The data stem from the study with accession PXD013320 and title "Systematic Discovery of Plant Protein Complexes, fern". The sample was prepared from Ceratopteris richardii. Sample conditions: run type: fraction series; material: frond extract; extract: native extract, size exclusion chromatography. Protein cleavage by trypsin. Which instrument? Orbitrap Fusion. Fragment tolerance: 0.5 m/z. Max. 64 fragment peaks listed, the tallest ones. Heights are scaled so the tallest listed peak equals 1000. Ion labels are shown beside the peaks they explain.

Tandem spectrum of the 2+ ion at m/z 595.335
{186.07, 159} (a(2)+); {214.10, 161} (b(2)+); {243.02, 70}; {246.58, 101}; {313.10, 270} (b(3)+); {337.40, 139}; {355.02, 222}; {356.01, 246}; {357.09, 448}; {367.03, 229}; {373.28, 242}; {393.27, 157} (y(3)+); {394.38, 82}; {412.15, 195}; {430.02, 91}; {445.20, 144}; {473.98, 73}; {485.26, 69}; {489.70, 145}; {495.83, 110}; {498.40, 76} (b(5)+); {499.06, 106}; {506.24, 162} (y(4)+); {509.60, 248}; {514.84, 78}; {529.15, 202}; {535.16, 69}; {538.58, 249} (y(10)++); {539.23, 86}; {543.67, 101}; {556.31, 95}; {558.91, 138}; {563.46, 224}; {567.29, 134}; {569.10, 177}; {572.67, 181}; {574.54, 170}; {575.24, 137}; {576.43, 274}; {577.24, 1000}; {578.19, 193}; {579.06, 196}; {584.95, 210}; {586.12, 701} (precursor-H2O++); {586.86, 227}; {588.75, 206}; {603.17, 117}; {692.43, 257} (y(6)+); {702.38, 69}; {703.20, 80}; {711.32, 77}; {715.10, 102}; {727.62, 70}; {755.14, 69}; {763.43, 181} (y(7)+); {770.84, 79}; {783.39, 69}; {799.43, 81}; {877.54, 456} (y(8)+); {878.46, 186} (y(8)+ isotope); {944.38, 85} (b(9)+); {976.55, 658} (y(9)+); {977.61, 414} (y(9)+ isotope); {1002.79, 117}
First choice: NVVNAVSIM[+15.9949]VK (99%)
Modifications: oxidation on M9 | Backbone bonds with an ion: 8 of 10 | Residues the ladder does not order: V6-S7, V10-K11